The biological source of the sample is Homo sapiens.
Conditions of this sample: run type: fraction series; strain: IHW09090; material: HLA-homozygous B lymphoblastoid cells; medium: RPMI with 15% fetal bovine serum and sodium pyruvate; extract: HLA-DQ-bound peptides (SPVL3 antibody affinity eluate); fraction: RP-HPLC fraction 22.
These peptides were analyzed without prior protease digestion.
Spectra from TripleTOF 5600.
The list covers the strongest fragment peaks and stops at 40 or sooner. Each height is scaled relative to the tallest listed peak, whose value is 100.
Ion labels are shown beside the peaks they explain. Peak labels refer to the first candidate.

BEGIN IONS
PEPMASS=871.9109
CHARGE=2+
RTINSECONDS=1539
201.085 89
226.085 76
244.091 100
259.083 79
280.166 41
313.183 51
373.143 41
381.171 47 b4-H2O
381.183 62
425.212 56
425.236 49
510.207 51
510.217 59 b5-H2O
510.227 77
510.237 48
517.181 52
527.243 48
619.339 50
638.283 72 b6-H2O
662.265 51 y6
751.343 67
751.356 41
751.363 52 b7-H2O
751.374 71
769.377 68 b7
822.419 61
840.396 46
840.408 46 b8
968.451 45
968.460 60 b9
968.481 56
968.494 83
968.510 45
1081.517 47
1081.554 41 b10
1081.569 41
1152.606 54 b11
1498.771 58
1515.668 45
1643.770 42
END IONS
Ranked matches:
1. EPTAEQLAQIAAENEE: very likely
Chemical formula: C72H115N19O31; Calculated monoisotopic mass: 1741.8006 Da; Bond coverage: 5 of 15; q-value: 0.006; From protein: Rho GDP-dissociation inhibitor 1 (ARHGDIA, P52565); Residues: 5-20; Measured neutral mass: 1741.807 Da; Residues whose order the peaks leave open: E1-L7, A12-E16